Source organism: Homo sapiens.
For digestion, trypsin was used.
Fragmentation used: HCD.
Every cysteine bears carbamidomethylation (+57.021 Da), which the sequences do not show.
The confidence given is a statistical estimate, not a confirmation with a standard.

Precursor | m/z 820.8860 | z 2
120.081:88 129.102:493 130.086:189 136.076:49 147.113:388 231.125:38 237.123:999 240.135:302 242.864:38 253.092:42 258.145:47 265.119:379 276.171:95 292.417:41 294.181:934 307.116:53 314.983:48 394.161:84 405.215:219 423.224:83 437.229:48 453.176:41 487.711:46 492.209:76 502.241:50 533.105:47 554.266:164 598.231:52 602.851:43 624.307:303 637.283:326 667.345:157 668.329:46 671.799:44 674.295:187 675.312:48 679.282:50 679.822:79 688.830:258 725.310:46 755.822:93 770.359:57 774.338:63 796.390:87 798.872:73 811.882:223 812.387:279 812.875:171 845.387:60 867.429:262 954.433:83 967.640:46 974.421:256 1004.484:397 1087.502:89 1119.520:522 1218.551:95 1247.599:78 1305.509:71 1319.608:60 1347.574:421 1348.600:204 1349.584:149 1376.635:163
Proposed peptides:
1) TYEKDHAELMEFK: 99%
Elemental formula: C73H109N17O24S
Monoisotopic mass: 1639.7552 Da
Precursor error: +1.4 ppm
Bond coverage: 12 of 12
Species: Homo sapiens
Annotated peaks: imm. F = 120.081, y1-H2O = 129.102, y1-NH3 = 130.086, imm. Y = 136.076, y1 = 147.113, a2 = 237.123, EK-H2O internal = 240.135, DH internal = 253.092, EK internal = 258.145, b2 = 265.119, y2-H2O = 276.171, y2 = 294.181, b3 = 394.161, y3-H2O = 405.215, y3 = 423.224, DHAE internal = 453.176, b8 2+ = 487.711, y4 = 554.266, y10 2+ = 624.307, b5 = 637.283, y5 = 667.345, b11 2+ = 674.295, y11-H2O 2+ = 679.822, y11 2+ = 688.830, y12 2+ = 770.359, b6 = 774.338, y6 = 796.390, precursor-H2O 2+ = 811.882, precursor-H2O 2+ isotope = 812.387, b7 = 845.387, y7 = 867.429, b8 = 974.421, y8 = 1004.484, b9 = 1087.502, y9 = 1119.520, b10 = 1218.551, y10 = 1247.599, b11 = 1347.574, y11 = 1376.635